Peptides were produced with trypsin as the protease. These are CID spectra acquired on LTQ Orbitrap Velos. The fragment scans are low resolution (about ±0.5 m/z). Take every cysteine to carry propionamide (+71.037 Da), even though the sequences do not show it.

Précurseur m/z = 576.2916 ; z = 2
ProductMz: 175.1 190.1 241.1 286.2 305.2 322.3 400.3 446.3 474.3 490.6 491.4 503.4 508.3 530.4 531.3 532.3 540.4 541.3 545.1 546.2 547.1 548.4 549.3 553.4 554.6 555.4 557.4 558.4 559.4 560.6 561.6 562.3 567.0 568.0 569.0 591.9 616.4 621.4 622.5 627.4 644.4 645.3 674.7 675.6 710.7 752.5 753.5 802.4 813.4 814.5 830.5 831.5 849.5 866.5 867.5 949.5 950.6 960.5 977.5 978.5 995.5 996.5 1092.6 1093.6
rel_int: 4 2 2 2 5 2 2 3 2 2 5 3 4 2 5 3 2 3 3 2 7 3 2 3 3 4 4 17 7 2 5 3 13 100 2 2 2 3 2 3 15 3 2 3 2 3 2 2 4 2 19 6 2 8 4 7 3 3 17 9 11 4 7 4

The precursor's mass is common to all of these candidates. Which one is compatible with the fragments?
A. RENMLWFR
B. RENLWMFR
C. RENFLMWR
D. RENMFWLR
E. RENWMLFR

Answer: A
b and y ions matched to peaks: 13 for A, 9 for B, 8 for C, 10 for D and 9 for E.

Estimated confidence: 99%
Annotation: y1 = 175.1, b2 = 286.2, y2-17 = 305.2, y2 = 322.3, b3 = 400.3, y3-17 = 491.4, y3 = 508.3, b4 = 531.3, a5 = 616.4, y4 = 621.4, y4 iso1 = 622.5, b5-17 = 627.4, b5 = 644.4, b5 iso1 = 645.3, y5 = 752.5, y5 iso1 = 753.5, a6 = 802.4, b6-17 = 813.4, b6-17 iso1 = 814.5, b6 = 830.5, b6 iso1 = 831.5, y6-17 = 849.5, y6 = 866.5, y6 iso1 = 867.5, a7 = 949.5, b7-17 = 960.5, b7 = 977.5, y7 = 995.5, y7 iso1 = 996.5